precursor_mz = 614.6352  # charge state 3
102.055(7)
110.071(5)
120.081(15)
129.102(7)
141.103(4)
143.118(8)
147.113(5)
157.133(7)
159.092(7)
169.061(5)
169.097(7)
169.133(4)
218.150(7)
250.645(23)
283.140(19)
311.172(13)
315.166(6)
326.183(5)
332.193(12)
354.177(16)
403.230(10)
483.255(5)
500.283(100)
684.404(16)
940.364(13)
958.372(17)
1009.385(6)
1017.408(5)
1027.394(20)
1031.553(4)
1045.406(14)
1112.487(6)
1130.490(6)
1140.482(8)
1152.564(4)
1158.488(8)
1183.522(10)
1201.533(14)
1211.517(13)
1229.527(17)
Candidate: EGGIFWMDSLAIPANAK, carrying a sodium ion in place of a proton (+21.982 Da) at an undetermined site
Confidence: probable
Ion assignments:
102.055 a1
120.081 F immonium
129.102 y1-H2O
141.103 internal PA-CO
147.113 y1
159.092 W immonium
169.061 b2-H2O
169.097 internal PA
218.150 y2
250.645 y5++
283.140 internal PAN
315.166 y3-NH3
332.193 y3
354.177 internal PANA
403.230 y4
483.255 y5-NH3
500.283 y5
684.404 y7
940.364 b8-H2O
958.372 b8
1017.408 a9
1027.394 b9-H2O
1045.406 b9
1130.490 a10
1140.482 b10-H2O
1152.564 y11
1158.488 b10
1201.533 a11
1211.517 b11-H2O
1229.527 b11

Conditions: Enzyme: trypsin. Fragment ions were generated by HCD.